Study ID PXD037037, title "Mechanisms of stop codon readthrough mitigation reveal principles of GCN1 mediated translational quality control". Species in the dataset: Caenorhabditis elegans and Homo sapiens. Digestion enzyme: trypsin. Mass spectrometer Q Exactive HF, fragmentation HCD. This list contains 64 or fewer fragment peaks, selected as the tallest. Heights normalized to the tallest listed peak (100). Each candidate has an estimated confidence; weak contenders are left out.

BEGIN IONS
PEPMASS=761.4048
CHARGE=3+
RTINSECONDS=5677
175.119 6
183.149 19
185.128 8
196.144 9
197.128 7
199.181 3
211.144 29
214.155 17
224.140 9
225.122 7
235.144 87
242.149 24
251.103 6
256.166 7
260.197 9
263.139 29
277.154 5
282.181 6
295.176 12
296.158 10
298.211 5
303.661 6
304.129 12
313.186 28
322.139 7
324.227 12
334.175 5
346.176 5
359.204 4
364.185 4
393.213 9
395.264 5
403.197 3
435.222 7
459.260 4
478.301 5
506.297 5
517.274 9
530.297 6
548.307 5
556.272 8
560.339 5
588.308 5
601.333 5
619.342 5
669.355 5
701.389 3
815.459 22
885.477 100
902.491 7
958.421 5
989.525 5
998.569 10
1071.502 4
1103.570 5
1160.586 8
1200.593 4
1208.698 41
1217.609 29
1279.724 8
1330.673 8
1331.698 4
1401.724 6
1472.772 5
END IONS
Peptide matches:
* YVASYLLAALGGNSSPSAK(+57.02)DIK [0.75]
* something else [0.25]
Labelled peaks:
  260.197 y2
  560.339 y4
  815.459 y7
  902.491 y8
  989.525 y9
  1103.570 y10
  1160.586 y11
  1217.609 y12
  1401.724 y14
  1472.772 y15
  263.139 b2
  334.175 b3
  701.389 y6-NH3
  1200.593 y12-NH3
  403.197 b4-H2O
  235.144 a2
  185.128 internal-LA
  242.149 internal-ALG
  251.103 internal-SY
  256.166 internal-LAA
  277.154 internal-YL
  298.211 internal-LLA
  304.129 internal-ASY-H2O
  313.186 internal-AALG
  322.139 internal-ASY
  346.176 internal-SYL-H2O
  364.185 internal-SYL
  435.222 internal-ASYL
  556.272 internal-PSAK(+57.02)D
  669.355 internal-PSAK(+57.02)DI